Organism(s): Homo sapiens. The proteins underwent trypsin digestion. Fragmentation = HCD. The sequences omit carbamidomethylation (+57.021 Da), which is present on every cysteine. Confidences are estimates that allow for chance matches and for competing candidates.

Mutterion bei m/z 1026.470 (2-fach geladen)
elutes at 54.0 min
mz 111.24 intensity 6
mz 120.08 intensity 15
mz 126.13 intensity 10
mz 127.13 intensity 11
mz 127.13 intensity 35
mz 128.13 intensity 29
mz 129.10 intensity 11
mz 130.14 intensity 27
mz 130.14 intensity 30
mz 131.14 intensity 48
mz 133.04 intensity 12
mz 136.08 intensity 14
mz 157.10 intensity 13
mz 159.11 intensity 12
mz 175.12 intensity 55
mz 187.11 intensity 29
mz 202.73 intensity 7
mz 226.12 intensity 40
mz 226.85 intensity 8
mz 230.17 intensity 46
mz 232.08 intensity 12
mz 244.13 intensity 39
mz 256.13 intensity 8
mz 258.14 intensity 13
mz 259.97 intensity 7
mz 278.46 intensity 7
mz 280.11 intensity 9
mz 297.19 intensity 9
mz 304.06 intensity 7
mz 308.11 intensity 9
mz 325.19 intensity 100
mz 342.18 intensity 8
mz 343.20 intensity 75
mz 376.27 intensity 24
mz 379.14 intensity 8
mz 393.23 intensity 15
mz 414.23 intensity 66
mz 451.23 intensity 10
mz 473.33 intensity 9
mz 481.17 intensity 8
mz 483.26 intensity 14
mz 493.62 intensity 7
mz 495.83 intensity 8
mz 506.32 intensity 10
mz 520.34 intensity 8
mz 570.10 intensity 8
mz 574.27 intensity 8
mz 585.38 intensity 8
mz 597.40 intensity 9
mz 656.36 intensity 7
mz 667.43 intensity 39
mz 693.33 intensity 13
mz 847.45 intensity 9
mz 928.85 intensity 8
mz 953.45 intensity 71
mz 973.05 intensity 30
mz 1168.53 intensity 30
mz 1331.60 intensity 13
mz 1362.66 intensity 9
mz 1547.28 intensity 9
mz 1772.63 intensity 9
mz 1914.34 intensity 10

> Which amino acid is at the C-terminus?
Arginine (R).

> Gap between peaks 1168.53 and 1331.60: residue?
Peak-to-peak difference 163.07; matches tyrosine (Y), residue mass 163.06.

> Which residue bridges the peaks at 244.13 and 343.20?
Taking the difference yields 99.07, in agreement with valine (V), residue mass 99.07.

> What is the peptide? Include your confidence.
[Carbamyl]-LSVACFYGGTPYGGQFER
Confidence: almost certain, 99%

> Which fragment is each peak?
120.08 = immonium F, 129.10 = a1, 133.04 = immonium C(cam), 136.08 = immonium Y, 157.10 = b1, 159.11 = int. SV-CO, 175.12 = y1, 187.11 = int. SV, 226.12 = b2-H2O, 232.08 = int. AC, 244.13 = b2, 256.13 = int. GTP, 258.14 = int. SVA, 280.11 = int. CF-CO, 308.11 = int. CF, 325.19 = b3-H2O, 343.20 = b3, 379.14 = int. ACF, 414.23 = b4, 451.23 = y3, 574.27 = b5, 693.33 = y6, 953.45 = y8, 1168.53 = y11, 1331.60 = y12

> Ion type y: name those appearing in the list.
y1, y3, y6, y8, y11 and y12.

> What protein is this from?
Nucleolar RNA helicase 2 (DDX21, Q9NR30), residues 287 to 304.

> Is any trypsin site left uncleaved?
There are none.